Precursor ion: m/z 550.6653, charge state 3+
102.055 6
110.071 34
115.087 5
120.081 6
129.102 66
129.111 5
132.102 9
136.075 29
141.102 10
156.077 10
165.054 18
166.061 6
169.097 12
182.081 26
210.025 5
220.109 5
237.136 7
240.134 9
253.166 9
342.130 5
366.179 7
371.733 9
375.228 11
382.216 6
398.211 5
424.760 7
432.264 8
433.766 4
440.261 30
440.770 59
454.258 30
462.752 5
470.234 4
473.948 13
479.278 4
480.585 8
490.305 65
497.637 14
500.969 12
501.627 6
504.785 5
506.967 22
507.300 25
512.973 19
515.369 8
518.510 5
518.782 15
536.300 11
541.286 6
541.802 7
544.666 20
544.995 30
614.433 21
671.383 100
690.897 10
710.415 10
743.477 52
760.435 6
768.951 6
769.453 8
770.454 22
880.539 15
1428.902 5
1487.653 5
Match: IRKASDVHEVRKVL (confidence 99%)
PTMs: none
Chemical formula: C72H128N24O20
Monoisotopic mass: 1648.9737 Da
Share of listed intensity explained: 57%
Residues the ladder does not order: K3-D6, R11-K12
Labelled peaks:
imm(E)	102.06
imm(H)	110.07
y1	132.10
internal-VH	237.14
b2-NH3	253.17
internal-VHE	366.18
y7-NH3++	432.26
y7++	440.77
b8++	454.26
y8++	490.31
y13+++	512.97
y4	515.37
b9++	518.78
precursor-H2O+++	544.67
precursor-NH3+++	545.00
y5	614.43
b6	671.38
y12++	690.90
b12++	710.42
y6	743.48
y13-NH3++	760.44
y13++	768.95
y13++ iso1	769.45
b7	770.45
y7	880.54

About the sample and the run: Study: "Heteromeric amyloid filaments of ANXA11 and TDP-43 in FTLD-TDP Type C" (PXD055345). The material is from Homo sapiens. Sample conditions: material: prefrontal cortex, sarkosyl-insoluble filament extract; clinical group: FTLD-TDP type C; extract: sarkosyl-insoluble, chymotrypsin digest; fraction: 4. Proteolysis: chymotrypsin. Fragment spectra were generated by HCD and measured on Q Exactive Plus.